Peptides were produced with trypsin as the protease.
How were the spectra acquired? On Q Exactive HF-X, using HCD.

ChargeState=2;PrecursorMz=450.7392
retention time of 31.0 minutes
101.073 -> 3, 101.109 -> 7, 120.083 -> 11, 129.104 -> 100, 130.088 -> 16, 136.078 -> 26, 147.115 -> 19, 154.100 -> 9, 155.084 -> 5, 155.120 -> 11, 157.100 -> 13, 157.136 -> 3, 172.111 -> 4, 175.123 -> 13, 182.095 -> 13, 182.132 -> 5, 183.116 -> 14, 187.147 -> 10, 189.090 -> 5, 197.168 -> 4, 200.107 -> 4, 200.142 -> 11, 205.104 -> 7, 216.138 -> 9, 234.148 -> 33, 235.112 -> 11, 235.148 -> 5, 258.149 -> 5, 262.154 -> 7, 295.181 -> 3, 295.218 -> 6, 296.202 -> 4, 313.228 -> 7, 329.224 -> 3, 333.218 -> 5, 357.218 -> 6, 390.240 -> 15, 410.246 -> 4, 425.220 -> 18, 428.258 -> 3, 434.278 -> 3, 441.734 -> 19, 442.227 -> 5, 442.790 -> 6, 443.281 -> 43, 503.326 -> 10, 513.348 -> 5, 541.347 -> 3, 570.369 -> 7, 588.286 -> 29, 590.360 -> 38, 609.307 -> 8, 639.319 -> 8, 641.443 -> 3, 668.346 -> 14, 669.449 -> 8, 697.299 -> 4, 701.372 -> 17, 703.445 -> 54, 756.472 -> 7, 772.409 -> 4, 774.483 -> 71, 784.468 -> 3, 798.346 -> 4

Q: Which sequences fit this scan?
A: QAIYYSR (0.99)

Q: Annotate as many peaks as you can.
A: 101.07 = a1, 136.08 = imm. Y, 172.11 = a2, 175.12 = y1, 182.10 = b2-H2O, 200.11 = b2, 262.15 = y2, 295.18 = b3-H2O, 425.22 = y3, 441.73 = parent-H2O^2, 442.23 = parent-NH3^2, 588.29 = y4, 639.32 = b5, 701.37 = y5, 772.41 = y6

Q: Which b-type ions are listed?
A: b2 and b5.

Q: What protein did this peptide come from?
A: Tetratricopeptide repeat protein (BTBSAS_70092, A0A2X0SEY9, Brochothrix thermosphacta), residues 101 to 107 (not unique: other genes encoding it, 1).